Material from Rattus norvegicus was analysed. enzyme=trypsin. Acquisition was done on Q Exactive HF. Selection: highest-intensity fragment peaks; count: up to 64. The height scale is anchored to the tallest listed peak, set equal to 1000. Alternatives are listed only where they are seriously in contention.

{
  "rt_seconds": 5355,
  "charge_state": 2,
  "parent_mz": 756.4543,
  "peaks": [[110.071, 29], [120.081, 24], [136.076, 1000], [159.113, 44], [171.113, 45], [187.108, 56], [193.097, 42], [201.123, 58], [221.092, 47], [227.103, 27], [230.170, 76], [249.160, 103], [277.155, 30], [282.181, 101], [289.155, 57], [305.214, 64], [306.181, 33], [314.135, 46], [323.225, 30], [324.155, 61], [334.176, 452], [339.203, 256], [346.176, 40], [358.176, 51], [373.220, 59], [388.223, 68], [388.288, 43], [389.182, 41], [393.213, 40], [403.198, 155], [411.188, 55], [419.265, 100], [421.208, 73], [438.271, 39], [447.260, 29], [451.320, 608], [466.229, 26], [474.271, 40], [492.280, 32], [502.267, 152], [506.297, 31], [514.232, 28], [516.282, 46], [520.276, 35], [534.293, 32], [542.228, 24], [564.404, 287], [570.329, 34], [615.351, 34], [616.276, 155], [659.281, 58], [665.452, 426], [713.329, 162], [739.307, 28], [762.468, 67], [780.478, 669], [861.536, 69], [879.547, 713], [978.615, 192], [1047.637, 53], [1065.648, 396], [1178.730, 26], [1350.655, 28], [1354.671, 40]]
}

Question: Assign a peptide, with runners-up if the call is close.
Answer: LGYISVVDTLK(+304.21), 99%

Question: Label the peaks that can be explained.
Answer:
  136.076 Y immonium
  159.113 internal SV-CO
  171.113 b2
  187.108 internal SV
  193.097 internal GY-CO
  201.123 internal IS
  221.092 internal GY
  249.160 internal YI-CO
  277.155 internal YI
  305.214 whole tag
  306.181 a3
  334.176 b3
  419.265 a4
  421.208 internal GYIS
  447.260 b4
  451.320 y1
  506.297 a5
  516.282 b5-H2O
  534.293 b5
  564.404 y2
  615.351 b6-H2O
  665.452 y3
  762.468 y4-H2O
  780.478 y4
  861.536 y5-H2O
  879.547 y5
  978.615 y6
  1047.637 y7-H2O
  1065.648 y7
  1178.730 y8

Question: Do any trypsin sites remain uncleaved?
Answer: No missed cleavages.

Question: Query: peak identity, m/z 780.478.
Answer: The signal at m/z 780.478 is annotated y4: the last 4 residues (DTLK), charge 1+.

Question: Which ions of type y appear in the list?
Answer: y1, y2, y3, y4, y5, y6, y7 and y8.